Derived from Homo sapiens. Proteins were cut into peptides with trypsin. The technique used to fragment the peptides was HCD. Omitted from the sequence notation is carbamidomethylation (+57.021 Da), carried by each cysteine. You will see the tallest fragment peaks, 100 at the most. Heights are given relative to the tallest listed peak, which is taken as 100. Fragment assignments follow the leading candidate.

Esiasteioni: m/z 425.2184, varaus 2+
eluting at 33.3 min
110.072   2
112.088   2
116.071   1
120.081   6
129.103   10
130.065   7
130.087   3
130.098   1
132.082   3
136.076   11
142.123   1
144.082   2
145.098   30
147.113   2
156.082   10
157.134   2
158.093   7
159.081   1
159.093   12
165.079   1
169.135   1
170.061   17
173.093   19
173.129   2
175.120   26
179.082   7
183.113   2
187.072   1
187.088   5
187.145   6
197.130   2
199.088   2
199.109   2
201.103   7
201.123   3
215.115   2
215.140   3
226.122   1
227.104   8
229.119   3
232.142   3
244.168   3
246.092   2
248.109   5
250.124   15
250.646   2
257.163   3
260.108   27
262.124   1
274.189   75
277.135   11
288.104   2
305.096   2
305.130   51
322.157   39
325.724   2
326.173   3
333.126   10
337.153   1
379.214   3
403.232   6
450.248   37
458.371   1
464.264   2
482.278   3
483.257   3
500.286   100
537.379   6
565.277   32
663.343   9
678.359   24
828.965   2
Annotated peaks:
175.120	y1 +R
274.189	y2 +V
403.232	y3 +E
500.286	y4 +P
250.646	y4++
158.093	y1-NH3
257.163	y2-NH3
482.278	y4-H2O
483.257	y4-NH3
322.157	a2
199.109	int(PE-CO)
201.123	int(EV-CO)
227.104	int(PE)
229.119	int(EV)
326.173	int(PEV)
112.088	immonium R-NH3
136.076	immonium Y
159.093	immonium W
Potential peptides:
- WYPEVR	secure
PTMs: none
Calculated monoisotopic mass: 848.4181 Da
Error: +4.9 ppm
Matched intensity: 43%
Backbone bonds with an ion: 4 of 5
Measured neutral mass: 848.422 Da
Residues the ladder does not order: W1-Y2